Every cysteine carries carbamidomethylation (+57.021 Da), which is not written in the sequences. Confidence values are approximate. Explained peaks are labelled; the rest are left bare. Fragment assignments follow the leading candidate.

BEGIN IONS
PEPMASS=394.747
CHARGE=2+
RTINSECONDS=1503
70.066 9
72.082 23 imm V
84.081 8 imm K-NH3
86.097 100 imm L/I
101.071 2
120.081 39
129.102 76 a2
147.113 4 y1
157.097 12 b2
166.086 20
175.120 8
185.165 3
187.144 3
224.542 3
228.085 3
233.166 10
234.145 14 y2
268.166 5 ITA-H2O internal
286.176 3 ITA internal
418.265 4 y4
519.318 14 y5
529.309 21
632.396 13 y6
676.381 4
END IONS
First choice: GVITALSK
Reliability: confident, 99%
Mods: none
Chemical formula: C35H65N9O11
Theoretical neutral mass: 787.4804 Da
Matched intensity: 69%
Cleavages seen: 5 of 7
Protein: LasT-family rRNA methylase (CCNA_02605, A0A0H3CB27)
Position in protein: 238-245
Protein's organism: Caulobacter vibrioides
Observed mass: 787.479 Da
Order taken from the database: G1-V2, A5-L6

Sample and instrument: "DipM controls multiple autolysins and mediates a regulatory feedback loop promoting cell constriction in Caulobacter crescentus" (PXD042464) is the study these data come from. The sample is from Caulobacter vibrioides. The study maps protein interaction partners of the cell-division regulator DipM and its autolysin targets in Caulobacter crescentus by crosslinking co-immunoprecipitation and mass spectrometry. These runs belong to the SdpA-FLAG bait experiment, in which the FLAG-tagged lytic transglycosylase SdpA is compared with an untagged SdpA control strain. Sample details: strain: NA1000 derivative; material: cells; extract: anti-FLAG co-immunoprecipitation after formaldehyde crosslinking. Protease for the digest: trypsin. The instrument was Q Exactive Plus, and the fragmentation method was HCD.